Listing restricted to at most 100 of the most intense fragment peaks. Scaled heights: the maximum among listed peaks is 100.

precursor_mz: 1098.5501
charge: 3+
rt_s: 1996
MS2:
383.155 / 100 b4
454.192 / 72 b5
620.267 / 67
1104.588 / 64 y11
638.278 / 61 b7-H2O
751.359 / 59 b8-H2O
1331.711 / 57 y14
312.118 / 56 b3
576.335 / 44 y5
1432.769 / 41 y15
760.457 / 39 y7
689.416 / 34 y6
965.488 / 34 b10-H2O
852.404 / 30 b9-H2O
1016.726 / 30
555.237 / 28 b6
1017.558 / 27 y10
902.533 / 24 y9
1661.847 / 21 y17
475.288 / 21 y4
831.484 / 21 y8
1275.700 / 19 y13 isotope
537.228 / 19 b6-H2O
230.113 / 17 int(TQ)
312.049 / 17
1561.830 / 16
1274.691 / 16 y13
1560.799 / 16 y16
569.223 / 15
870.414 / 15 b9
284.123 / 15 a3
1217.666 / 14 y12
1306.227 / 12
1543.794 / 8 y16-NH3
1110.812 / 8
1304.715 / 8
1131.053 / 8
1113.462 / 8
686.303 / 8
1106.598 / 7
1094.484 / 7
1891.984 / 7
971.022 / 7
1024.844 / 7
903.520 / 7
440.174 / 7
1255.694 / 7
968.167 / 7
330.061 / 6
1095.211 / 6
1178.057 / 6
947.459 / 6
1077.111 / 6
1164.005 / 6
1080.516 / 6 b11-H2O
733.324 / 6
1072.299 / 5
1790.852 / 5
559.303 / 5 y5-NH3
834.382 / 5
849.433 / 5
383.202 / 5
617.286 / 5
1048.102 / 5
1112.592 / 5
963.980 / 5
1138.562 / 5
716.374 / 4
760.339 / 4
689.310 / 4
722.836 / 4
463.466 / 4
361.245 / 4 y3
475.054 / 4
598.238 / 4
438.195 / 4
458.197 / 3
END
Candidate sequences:
1. [Formyl]-APDAATTLTLDAYATQTQTGGLSDAAALTNTLK - strong, 90%
Elemental formula: C140H229N37O54 | Intensity explained: 72% | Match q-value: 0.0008 | Order not shown by the fragments: A1-D3, T7-T9, L10-Q16, T31-K33

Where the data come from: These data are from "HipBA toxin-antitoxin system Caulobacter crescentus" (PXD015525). The origin of the sample is Caulobacter vibrioides NA1000. Sample conditions: strain: NA1000; material: cells; genotype: wild type; time: exponential phase; medium: PYE; extract: SCX fraction, IMAC phosphopeptide enrichment. Protease used: trypsin. MS/MS on Q Exactive, fragmentation by HCD.